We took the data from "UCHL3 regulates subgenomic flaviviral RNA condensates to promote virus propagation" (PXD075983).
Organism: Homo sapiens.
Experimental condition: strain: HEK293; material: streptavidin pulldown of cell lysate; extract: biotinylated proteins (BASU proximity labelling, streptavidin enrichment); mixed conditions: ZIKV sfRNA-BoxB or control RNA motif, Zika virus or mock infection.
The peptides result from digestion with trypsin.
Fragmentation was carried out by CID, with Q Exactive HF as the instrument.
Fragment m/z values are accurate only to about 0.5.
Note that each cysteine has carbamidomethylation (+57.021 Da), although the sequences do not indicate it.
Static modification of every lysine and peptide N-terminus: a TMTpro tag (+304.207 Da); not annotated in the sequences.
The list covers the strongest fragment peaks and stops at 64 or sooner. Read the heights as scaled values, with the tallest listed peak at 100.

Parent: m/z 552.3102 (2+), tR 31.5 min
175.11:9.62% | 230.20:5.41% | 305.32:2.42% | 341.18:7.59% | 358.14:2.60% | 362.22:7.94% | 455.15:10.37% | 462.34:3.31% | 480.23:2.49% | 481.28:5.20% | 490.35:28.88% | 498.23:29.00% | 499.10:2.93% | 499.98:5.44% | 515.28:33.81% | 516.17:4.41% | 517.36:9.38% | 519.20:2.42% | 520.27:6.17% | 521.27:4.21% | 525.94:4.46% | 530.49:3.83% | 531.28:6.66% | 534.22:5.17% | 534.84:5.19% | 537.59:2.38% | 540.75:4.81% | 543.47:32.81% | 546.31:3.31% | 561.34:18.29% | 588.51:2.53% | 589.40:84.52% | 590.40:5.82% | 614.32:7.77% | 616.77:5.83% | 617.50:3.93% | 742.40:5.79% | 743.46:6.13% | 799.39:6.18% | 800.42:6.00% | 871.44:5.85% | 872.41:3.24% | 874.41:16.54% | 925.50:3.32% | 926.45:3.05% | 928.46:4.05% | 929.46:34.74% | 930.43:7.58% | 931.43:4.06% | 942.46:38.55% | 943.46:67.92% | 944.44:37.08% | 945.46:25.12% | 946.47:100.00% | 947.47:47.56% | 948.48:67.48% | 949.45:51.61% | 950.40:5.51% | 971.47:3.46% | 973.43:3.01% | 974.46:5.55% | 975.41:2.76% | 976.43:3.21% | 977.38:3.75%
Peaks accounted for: [(175.11, "y1 +R"), (515.28, "y5"), (614.32, "y6 +V"), (742.40, "y7 +Q"), (362.22, "b1 +G"), (490.35, "b2 +Q"), (589.40, "b3 +V"), (743.46, "b5 +PG"), (929.46, "b7 +GE"), (498.23, "y5-NH3"), (462.34, "a2"), (561.34, "a3"), (543.47, "prec-H2O++"), (499.10, "y5-NH3 M+1"), (516.17, "y5 M+1"), (590.40, "b3 M+1"), (930.43, "b7 M+1")]
Hits:
1. GQVPGGER (prob. 99%)
Chemical formula: C40[13C]7H79N13[15N]2O15
Monoisotopic mass: 1102.6056 Da
Mass error: +0.3 ppm
Share of listed intensity explained: 34%
Backbone bonds with an ion: 5 of 7
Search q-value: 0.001
Protein: Mapk-regulated corepressor-interacting protein 1 (MCRIP1, C9JLW8)
Organism: Homo sapiens
Order not fixed by the main ion series: P4-G5, G6-E7